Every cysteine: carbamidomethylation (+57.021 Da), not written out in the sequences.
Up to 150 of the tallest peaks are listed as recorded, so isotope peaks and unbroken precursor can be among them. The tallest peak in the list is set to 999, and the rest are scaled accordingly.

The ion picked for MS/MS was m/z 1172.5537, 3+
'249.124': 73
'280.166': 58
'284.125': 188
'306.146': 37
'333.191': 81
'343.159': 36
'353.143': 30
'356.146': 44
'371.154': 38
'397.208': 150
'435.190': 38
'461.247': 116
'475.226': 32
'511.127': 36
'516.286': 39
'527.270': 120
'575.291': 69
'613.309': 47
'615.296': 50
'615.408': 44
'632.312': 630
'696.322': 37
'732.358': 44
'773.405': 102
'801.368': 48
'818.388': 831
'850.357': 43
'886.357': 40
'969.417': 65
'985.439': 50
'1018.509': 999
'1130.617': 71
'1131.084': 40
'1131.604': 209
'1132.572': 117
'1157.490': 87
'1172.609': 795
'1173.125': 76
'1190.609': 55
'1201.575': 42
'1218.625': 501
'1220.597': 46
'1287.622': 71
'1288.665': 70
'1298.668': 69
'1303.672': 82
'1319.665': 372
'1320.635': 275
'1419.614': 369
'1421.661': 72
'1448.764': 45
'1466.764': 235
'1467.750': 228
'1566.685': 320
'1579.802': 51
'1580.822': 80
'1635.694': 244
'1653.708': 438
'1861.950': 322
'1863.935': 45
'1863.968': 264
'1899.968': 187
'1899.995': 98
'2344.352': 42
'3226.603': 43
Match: TFGEPSGSHQEYVFSPGELFTSLSLWGNGAGTR [high]
Modified residues: none
Elemental formula: C158H227N41O51
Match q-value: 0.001
Protein's organism: Danio rerio
Precursor neutral mass: 3514.639 Da
What each peak is:
249.12 b2
284.13 internal-GEP
306.15 b3
333.19 y3
371.15 internal-GEPS
397.21 internal-PGEL
435.19 b4
461.25 y5
575.29 y6
615.30 y7-NH3
632.31 y7
801.37 y8-NH3
818.39 y8
1018.51 y10
1131.60 y11
1157.49 b11
1201.58 y12-NH3
1218.63 y12
1319.67 y13
1419.61 b13
1466.76 y14
1566.69 b14
1579.80 y15
1635.69 b15-H2O
1653.71 b15

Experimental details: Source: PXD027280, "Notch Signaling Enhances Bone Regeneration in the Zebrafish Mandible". The sample material stems from Danio rerio. Sample conditions: material: regenerating mandible tissue. The protease used was trypsin. Recorded on Q Exactive HF. These are deconvoluted peaks, so an ion of higher charge, the precursor included, can appear at its 1+ m/z.